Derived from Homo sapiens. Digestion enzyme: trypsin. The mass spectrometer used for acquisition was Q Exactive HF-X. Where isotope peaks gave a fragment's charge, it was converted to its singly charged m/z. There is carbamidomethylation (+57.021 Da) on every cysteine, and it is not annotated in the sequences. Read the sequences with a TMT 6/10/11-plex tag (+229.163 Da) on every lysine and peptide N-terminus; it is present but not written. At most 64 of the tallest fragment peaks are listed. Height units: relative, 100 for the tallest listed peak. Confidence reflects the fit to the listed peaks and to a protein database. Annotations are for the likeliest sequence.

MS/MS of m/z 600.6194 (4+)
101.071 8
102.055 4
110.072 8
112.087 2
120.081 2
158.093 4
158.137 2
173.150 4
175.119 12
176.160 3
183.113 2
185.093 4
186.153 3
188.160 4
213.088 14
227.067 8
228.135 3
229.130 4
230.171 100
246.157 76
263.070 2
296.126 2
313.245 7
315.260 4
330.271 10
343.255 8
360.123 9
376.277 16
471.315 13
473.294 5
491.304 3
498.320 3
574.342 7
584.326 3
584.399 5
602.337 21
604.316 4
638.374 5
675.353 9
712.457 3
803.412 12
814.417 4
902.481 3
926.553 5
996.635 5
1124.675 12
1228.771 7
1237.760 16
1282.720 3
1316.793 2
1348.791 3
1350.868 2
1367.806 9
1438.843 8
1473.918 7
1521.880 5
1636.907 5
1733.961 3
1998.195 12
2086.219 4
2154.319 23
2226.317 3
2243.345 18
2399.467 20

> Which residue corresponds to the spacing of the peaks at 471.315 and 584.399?
Observed difference: 113.084. Matching residue: leucine or isoleucine (L/I). Residue mass: 113.084.

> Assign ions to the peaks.
cleaved tag 230.171
y2 246.157
b13 2154.319
int(DEK) 602.337
precursor 2399.467
b2 471.315
y1 175.119
b1 343.255
imm. Q 101.071
y9 1473.918
b3 584.399
b6 926.553
y2-17 229.130
y1-17 158.093
a1 315.260
imm. E 102.055
b4 712.457
int(DEK-18) 584.326
imm. R-17 112.087

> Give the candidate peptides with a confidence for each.
LQIQVDEKGKIVDAR (99%)

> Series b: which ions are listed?
b1, b2, b3, b4, b6 and b13.

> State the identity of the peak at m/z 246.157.
The peak at m/z 246.157 comes from y2, that is, the last 2 residues (AR), charge 1+.

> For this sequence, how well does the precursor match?
The theoretical value, m/z 600.6202, yields a relative error of -1.3 ppm.